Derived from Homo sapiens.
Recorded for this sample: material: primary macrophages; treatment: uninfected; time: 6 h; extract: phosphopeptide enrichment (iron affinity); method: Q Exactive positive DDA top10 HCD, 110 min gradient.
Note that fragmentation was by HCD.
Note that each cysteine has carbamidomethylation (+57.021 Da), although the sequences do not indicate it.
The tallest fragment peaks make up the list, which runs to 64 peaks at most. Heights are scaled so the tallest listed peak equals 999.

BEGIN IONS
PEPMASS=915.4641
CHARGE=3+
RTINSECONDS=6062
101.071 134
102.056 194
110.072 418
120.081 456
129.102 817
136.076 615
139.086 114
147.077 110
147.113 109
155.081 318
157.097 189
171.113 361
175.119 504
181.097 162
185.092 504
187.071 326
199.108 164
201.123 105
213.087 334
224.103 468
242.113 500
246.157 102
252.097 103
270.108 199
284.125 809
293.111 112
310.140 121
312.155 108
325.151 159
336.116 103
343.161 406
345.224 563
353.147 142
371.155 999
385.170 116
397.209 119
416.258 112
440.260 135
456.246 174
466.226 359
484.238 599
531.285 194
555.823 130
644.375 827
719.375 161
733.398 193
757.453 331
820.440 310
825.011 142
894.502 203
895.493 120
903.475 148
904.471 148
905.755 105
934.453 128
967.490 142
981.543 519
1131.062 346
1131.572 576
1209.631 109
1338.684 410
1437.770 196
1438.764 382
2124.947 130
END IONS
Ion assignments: 175.12 = y1 +R; 246.16 = y2 +A; 345.22 = y3 +V; 531.29 = y5 +AD; 644.38 = y6 +L; 757.45 = y7 +L; 894.50 = y8 +H; 981.54 = y9 +S; 1338.68 = y12 +EDI; 1437.77 = y13 +V; 719.38 = y13^2; 903.48 = y17^2; 967.49 = y19^2 +GA; 1131.06 = y22^2 +PTE; 185.09 = b2 +SP; 242.11 = b3 +G; 371.16 = b4 +E; 484.24 = b5 +L; 224.10 = b3-H2O; 353.15 = b4-H2O; 466.23 = b5-H2O; 157.10 = a2; 343.16 = a4; 456.25 = a5; 155.08 = internal PG; 171.11 = internal VA; 181.10 = internal PT-H2O; 187.07 = internal GE; 199.11 = internal PT; 201.12 = internal IS; 213.09 = internal PD; 270.11 = internal GPD; 284.13 = internal PGE; 312.16 = internal PDV; 385.17 = internal PTEG; 397.21 = internal PGEL; 102.06 = immonium E; 110.07 = immonium H; 1131.57 = y22^2 iso1
Likeliest peptide: SPGELPTEGAGPDVVEDISHLLADVAR, 99%
Modifications: none
Calculated mass: 2743.3665 Da
Share of listed intensity explained: 72%
Bonds covered: 16 of 26
Source protein: Rho GTPase-activating protein 45 (ARHGAP45, Q92619)
Species: Homo sapiens
Precursor neutral mass: 2743.370 Da
Order not fixed by the main ion series: S1-P2, P6-E8, G9-A10, G11-V14, E16-I18, A23-D24